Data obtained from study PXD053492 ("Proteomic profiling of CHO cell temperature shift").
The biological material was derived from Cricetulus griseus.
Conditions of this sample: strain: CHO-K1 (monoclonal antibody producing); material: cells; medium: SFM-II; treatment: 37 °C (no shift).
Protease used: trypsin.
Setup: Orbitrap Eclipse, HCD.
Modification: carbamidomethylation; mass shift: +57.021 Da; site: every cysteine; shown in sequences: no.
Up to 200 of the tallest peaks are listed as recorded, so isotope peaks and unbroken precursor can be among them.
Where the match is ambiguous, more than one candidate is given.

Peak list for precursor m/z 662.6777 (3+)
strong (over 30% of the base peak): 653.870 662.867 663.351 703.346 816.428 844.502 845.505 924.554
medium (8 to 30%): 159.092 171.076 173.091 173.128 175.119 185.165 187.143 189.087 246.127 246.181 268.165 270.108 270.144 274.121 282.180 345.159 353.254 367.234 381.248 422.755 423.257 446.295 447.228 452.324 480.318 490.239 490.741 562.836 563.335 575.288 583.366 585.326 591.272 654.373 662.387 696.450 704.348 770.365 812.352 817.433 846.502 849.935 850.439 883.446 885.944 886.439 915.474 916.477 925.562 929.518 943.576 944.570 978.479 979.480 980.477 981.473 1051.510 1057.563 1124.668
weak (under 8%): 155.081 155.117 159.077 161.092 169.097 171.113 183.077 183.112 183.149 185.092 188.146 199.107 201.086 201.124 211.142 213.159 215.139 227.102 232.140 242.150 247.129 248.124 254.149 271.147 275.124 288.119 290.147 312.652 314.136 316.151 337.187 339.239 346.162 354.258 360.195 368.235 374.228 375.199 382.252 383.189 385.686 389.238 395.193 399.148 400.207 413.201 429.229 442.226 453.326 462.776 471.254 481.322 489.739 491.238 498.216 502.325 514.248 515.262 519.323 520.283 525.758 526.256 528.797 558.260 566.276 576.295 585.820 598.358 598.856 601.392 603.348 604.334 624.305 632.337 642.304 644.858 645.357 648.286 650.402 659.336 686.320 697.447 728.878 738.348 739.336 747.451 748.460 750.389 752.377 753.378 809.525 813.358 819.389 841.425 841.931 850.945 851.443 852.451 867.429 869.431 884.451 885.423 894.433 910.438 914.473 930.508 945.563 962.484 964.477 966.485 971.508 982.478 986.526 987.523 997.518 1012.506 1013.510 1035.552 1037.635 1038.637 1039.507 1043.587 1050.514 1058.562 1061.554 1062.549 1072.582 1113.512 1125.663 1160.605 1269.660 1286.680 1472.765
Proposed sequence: STVPESVTQQILQQSQGR, probability 99%
PTMs: none
Error: -3.3 ppm
Intensity explained: 17%
Backbone bonds with an ion: 13 of 17
Protein match: Active regulator of SIRT1 (Rps19bp1, G3IHE1)
Protein's organism: Cricetulus griseus
Order taken from the database: S1-T2, P4-E5, S6-V7, T8-Q9
Peak identities:
161.092 → a2
171.076 → b2-18
175.119 → y1
189.087 → b2
232.140 → y2
270.144 → b3-18
271.147 → b3-18 iso1
360.195 → y3
400.207 → y7-17^2+
447.228 → y4
514.248 → b5
520.283 → y9-18^2+
558.260 → y5-17
575.288 → y5
576.295 → y5 iso1
686.320 → y6-17
703.346 → y6
704.348 → y6 iso1
816.428 → y7
817.433 → y7 iso1
841.425 → y15-17^2+
841.931 → y15-17^2+ iso1
849.935 → y15^2+
850.439 → y15^2+ iso1
850.945 → y15^2+ iso2
851.443 → y15^2+ iso3
929.518 → y8
1039.507 → b10-18
1057.563 → y9
1058.562 → y9 iso1
1269.660 → y11-17
1286.680 → y11
1472.765 → y13
Probably co-isolated: EASIDILHSIVK (2+, m/z 662.87): b2 201.086, y2 246.181, b3 288.119, y4 446.295, y7 809.525, y8 924.554, b9 966.485, y9 1037.635, y10 1124.668